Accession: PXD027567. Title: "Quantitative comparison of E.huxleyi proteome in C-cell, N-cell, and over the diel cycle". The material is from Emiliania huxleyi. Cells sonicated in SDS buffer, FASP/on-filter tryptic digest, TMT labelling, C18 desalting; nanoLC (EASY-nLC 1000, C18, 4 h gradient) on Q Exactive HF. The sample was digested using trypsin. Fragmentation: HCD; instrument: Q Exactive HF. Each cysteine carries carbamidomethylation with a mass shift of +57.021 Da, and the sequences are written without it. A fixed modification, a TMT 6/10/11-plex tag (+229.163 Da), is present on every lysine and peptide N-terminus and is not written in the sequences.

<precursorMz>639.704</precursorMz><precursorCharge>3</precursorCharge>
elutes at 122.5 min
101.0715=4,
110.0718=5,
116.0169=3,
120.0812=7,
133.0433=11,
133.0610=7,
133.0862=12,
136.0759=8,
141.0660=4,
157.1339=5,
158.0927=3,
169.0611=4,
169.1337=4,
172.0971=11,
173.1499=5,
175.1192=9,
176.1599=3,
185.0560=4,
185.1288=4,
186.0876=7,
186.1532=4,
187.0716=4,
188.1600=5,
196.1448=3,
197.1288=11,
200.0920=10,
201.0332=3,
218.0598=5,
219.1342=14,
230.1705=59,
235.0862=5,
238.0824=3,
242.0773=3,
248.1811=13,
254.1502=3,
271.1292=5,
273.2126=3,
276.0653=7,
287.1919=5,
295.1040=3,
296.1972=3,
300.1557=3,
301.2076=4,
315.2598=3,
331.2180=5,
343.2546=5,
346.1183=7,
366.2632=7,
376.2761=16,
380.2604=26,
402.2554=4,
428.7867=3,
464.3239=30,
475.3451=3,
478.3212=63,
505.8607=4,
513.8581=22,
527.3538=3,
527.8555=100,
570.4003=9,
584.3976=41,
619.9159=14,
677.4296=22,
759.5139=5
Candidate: TAKPVVIADCGQIS
Probability correct: 99%
Lower-ranked matches: none found
PTMs: only the fixed ones | Formula: C78[13C]8H147N19[15N]2O25S | Explained intensity: 63% | Cleavages seen: 10 of 13 | Order taken from the database: C10-Q12, I13-S14
Peak assignments:
  101.0715 immonium Q
  133.0433 immonium C(cam)
  157.1339 int. IA-CO
  158.0927 int. GQ-CO
  169.1337 int. PV-CO
  185.1288 int. IA
  186.0876 int. GQ
  187.0716 int. AD
  197.1288 int. PV
  218.0598 int. CG
  219.1342 y2
  230.1705 cleaved tag
  276.0653 int. DC
  296.1972 int. PVV
  300.1557 int. IAD
  331.2180 b1
  346.1183 int. CGQ
  380.2604 b3++
  402.2554 b2
  428.7867 b4++
  478.3212 b5++
  527.8555 b6++
  584.3976 b7++
  619.9159 b8++
  677.4296 b9++
  759.5139 b3